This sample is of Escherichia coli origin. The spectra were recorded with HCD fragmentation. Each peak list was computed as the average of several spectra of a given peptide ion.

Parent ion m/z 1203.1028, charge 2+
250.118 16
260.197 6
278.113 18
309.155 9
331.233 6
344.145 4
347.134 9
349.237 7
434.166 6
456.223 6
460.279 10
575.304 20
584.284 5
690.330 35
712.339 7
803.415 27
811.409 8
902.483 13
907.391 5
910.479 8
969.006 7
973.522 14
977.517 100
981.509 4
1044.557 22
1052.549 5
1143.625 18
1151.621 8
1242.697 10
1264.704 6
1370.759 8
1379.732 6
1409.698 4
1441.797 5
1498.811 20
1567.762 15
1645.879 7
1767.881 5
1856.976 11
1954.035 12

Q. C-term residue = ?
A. It is lysine (K).

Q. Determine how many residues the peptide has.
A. It contains 23 residues.

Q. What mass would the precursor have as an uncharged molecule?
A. Evaluating 2 × (m/z − 1.00728) gives 2404.191 Da.

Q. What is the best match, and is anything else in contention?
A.
- NYSSPPNFGAQVVAAVLN(+0.98)DEALK - 99%

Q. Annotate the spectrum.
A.
* 250.118 = a2
* 260.197 = y2
* 278.113 = b2
* 309.155 = int PPN
* 331.233 = y3
* 344.145 = int LN(+0.98)D
* 347.134 = b3-H2O
* 434.166 = b4-H2O
* 456.223 = int PPNF
* 460.279 = y4
* 575.304 = y5
* 584.284 = int PPNFGA
* 690.330 = y6
* 803.415 = y7
* 902.483 = y8
* 907.391 = b8
* 969.006 = y19-NH3^2+
* 973.522 = y9
* 977.517 = y19^2+
* 1044.557 = y10
* 1143.625 = y11
* 1242.697 = y12
* 1370.759 = y13
* 1441.797 = y14
* 1498.811 = y15
* 1645.879 = y16
* 1856.976 = y18
* 1954.035 = y19

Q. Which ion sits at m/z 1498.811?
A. That's y15 at m/z 1498.811, in other words the last 15 residues (GAQVVAAVLNDEALK), charge 1+.

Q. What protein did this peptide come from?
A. Aromatic-amino-acid aminotransferase (tyrB, P04693), residues 283 to 305.

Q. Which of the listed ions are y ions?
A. y2, y3, y4, y5, y6, y7, y8, y9, y10, y11, y12, y13, y14, y15, y16, y18 and y19.